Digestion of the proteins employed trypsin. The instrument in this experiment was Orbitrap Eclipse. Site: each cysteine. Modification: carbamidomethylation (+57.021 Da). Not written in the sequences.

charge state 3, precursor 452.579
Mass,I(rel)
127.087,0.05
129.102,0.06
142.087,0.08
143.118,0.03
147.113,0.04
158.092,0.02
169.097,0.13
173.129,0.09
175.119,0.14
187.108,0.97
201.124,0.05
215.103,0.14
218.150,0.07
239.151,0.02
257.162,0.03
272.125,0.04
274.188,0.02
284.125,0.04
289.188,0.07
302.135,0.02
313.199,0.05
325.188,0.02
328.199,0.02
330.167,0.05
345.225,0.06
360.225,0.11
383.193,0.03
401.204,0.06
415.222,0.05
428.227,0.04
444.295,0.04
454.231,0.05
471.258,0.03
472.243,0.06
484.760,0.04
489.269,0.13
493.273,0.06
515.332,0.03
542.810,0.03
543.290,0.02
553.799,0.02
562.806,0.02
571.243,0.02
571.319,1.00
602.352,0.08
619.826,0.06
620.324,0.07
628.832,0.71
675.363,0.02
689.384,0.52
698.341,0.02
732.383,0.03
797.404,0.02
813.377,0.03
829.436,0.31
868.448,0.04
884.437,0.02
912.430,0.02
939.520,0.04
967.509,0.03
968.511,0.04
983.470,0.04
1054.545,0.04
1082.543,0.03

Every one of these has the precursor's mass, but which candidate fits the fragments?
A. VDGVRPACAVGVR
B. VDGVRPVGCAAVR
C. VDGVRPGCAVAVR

Result: C, VDGVRPGCAVAVR. b and y ions matched to peaks: 12 for A, 13 for B and 17 for C.

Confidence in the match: 0.99
Explained peaks:
- y1-NH3, 158.092
- y1, 175.119
- a2, 187.108
- b2, 215.103
- y2-NH3, 257.162
- b3, 272.125
- y2, 274.188
- int. GVR, 313.199
- y3-NH3, 328.199
- y3, 345.225
- y8++, 415.222
- int. DGVR, 428.227
- y4, 444.295
- y9-NH3++, 484.760
- y9++, 493.273
- y5, 515.332
- y10++, 542.810
- y11-NH3++, 562.806
- y11++, 571.319
- y12-H2O++, 619.826
- y12-NH3++, 620.324
- y12++, 628.832
- y6, 675.363
- y7, 732.383
- y8, 829.436
- a9, 884.437
- b9, 912.430
- y9-NH3, 968.511
- a11, 1054.545
- b11, 1082.543